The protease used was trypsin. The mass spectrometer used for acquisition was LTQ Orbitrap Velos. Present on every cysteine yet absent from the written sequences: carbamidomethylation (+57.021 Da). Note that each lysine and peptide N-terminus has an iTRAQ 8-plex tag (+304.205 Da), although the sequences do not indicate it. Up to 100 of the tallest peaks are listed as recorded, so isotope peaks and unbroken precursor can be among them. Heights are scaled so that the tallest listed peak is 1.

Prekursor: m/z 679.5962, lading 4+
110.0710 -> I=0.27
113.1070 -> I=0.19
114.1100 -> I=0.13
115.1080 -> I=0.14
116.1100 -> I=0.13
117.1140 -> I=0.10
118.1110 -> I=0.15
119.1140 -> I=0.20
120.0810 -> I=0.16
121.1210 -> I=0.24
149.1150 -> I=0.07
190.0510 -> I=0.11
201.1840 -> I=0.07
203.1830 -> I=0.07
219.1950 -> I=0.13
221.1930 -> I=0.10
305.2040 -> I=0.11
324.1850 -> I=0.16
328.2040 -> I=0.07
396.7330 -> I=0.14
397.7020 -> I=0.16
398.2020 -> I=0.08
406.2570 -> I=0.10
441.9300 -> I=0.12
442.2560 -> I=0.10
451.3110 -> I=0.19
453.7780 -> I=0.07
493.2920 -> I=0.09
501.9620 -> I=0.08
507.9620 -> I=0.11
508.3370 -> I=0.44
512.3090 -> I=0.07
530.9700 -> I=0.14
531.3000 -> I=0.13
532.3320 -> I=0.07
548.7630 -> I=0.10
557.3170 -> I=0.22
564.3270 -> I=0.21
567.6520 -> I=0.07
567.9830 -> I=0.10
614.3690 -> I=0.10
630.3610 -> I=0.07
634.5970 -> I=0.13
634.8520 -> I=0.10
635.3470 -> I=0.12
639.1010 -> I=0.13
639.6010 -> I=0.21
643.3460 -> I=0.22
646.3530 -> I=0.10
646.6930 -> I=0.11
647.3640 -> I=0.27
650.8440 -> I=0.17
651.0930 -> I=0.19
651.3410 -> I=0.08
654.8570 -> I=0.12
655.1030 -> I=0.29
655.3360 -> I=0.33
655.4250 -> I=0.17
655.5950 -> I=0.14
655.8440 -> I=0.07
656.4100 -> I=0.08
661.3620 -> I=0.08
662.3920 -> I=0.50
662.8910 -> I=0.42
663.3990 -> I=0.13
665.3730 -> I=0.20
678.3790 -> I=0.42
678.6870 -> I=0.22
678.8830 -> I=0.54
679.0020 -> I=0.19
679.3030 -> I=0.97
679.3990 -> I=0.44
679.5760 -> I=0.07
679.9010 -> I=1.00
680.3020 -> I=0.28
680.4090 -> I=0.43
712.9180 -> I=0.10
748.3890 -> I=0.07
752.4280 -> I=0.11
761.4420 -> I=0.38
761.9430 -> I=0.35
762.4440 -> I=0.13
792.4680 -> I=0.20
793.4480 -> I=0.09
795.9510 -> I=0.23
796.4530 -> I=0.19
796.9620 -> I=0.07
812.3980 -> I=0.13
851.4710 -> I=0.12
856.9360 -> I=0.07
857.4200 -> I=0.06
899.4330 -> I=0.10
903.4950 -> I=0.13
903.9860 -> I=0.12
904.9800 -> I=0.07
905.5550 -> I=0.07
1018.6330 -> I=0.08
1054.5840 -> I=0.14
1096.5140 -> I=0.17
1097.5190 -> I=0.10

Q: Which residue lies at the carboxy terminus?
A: Lysine, symbol K.

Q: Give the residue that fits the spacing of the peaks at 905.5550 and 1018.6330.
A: Observed 113.0780, residue mass 113.0841, matched to leucine or isoleucine (L/I).

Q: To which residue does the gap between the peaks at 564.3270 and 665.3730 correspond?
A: A residue mass of 101.0477, that of threonine (T), matches the observed gap of 101.0460.

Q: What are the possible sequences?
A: TSATM(ox)SQS(ph)PTPHALLHFGK
Confidence: 98%

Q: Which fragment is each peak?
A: {"662.3920": "y(9) 2+", "508.3370": "y(2)", "662.8910": "y(9) 2+ isotope", "761.4420": "y(11) 2+", "761.9430": "y(11) 2+ isotope", "655.1030": "prec-H3PO4 4+", "647.3640": "b(4)-H2O", "110.0710": "imm H", "121.1210": "tag reporter", "795.9510": "y(12)-H3PO4 2+", "564.3270": "b(3)", "792.4680": "y(4)", "665.3730": "b(4)", "119.1140": "tag reporter", "113.1070": "tag reporter", "796.4530": "y(12)-H3PO4 2+ isotope", "451.3110": "y(1)", "1096.5140": "b(8)-H3PO4", "118.1110": "tag reporter", "396.7330": "y(4) 2+", "115.1080": "tag reporter", "812.3980": "b(5)", "762.4440": "y(11) 2+ 2nd isotope", "903.4950": "y(14)-H3PO4 2+", "114.1100": "tag reporter", "116.1100": "tag reporter", "441.9300": "y(9) 3+", "752.4280": "y(11)-H2O 2+", "507.9620": "y(11) 3+", "712.9180": "y(10) 2+", "406.2570": "b(1)", "117.1140": "tag reporter", "899.4330": "b(6)", "1097.5190": "b(8)-H3PO4 isotope", "493.2920": "b(2)", "1018.6330": "y(6)", "328.2040": "y(3) 2+", "796.9620": "y(12)-H3PO4 2+ 2nd isotope", "856.9360": "b(14)-H3PO4 2+", "905.5550": "y(5)"}

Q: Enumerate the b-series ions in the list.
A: b1, b2, b3, b4, b5 and b6.